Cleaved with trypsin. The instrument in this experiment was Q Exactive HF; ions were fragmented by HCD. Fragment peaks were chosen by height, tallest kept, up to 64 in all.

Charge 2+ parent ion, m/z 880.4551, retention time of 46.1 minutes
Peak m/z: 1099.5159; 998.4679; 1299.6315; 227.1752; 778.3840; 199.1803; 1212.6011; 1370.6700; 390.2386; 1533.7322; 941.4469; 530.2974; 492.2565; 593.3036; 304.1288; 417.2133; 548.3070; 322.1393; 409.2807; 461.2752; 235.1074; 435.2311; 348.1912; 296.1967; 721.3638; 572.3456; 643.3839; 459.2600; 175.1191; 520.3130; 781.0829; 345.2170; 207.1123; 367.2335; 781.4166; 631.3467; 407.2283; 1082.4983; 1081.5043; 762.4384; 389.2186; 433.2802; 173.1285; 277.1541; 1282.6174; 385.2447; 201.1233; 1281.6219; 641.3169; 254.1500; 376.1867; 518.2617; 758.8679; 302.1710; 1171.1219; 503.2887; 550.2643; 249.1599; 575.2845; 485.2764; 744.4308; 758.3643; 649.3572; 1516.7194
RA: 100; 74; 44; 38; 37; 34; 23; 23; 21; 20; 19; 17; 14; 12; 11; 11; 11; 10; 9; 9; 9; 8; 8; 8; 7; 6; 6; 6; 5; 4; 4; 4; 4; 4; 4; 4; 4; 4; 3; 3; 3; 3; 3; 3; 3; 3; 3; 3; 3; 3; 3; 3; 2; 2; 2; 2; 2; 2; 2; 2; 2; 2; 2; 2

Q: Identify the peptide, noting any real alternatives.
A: LIYASITGYGQTGPYR
Confidence: 99%

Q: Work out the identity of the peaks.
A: y1 +R = 175.1191, y3 +PY = 435.2311, y4 +G = 492.2565, y5 +T = 593.3036, y6 +Q = 721.3638, y7 +G = 778.3840, y8 +Y = 941.4469, y9 +G = 998.4679, y10 +T = 1099.5159, y10^2+ = 550.2643, y11 +I = 1212.6011, y12 +S = 1299.6315, y13 +A = 1370.6700, y14 +Y = 1533.7322, b2 +LI = 227.1752, b3 +Y = 390.2386, b4 +A = 461.2752, b5 +S = 548.3070, b7 +IT = 762.4384, y10-18 = 1081.5043, y10-17 = 1082.4983, y12-18 = 1281.6219, y12-18^2+ = 641.3169, y14-18^2+ = 758.3643, b5-18 = 530.2974, b6-18 = 643.3839, b7-18 = 744.4308, a2 = 199.1803, a4 = 433.2802, a5 = 520.3130, int(SI-28) = 173.1285, int(SI) = 201.1233, int(YA-28) = 207.1123, int(YA) = 235.1074, int(IY-28) = 249.1599, int(IY) = 277.1541, int(SIT) = 302.1710, int(YAS-18) = 304.1288, int(YAS) = 322.1393, int(IYA) = 348.1912, y14-18^2+ M+1 = 758.8679, y12-18 M+1 = 1282.6174

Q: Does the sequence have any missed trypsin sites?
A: Zero missed sites.

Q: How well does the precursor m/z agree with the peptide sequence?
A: m/z calculated: 880.4543. Resulting error: +0.9 ppm.